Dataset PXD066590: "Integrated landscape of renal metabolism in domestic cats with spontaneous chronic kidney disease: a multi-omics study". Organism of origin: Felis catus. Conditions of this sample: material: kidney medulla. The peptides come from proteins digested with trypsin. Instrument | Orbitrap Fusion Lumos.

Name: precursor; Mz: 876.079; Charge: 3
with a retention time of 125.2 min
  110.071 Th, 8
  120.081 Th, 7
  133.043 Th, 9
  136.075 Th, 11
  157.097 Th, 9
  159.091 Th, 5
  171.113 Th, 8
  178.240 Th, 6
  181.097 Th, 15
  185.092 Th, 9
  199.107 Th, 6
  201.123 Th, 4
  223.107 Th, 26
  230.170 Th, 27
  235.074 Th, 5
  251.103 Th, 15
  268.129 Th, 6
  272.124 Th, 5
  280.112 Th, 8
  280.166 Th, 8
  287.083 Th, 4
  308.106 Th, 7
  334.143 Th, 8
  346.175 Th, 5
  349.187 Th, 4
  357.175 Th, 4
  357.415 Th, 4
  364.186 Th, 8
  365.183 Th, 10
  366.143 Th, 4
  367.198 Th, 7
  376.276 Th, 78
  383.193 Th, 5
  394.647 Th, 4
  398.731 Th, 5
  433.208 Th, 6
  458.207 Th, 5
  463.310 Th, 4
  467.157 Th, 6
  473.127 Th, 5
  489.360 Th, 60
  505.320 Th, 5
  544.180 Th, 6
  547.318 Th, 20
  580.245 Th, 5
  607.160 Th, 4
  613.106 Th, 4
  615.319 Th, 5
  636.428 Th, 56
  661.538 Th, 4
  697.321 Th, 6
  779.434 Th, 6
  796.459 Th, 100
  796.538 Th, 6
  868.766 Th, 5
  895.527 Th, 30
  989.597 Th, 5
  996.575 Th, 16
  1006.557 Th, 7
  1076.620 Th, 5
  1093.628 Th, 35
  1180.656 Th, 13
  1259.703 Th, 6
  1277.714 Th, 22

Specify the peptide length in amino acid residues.
21 residues in total.

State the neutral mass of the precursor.
2625.215 Da, found by subtracting 1.00728 from the m/z and multiplying the difference by 3.

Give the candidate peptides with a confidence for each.
  SYLSM(ox)VGSC(cam)C(cam)TSPSPTVC(cam)FLK(tmt) [confident, 99%]

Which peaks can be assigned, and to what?
120.08 imm(F), 133.04 imm(C(cam)), 136.08 imm(Y), 157.10 VG internal, 171.11 PT-28 internal, 181.10 PT-18 internal, 185.09 SP internal, 199.11 PT internal, 201.12 LS internal, 223.11 a2, 230.17 whole tag, 235.07 SM(ox) internal, 251.10 b2, 272.12 SPS internal, 280.11 C(cam)F-28 internal, 308.11 C(cam)F internal, 334.14 SM(ox)V internal, 346.18 b3-18, 364.19 b3, 376.28 y1, 383.19 PSPT internal, 398.73 y4(2+), 433.21 b4-18, 458.21 PTVC(cam) internal, 489.36 y2, 547.32 y7(2+), 580.25 b5-18, 636.43 y3, 697.32 b6, 779.43 y4-17, 796.46 y4, 895.53 y5, 996.58 y6, 1093.63 y7, 1180.66 y8, 1259.70 y9-18, 1277.71 y9

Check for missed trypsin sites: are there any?
None.

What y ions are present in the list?
y1, y2, y3, y4, y5, y6, y7, y8 and y9.

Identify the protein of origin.
Vitamin D-binding protein (GC, A0ABI7XRM3), residues 181 to 201.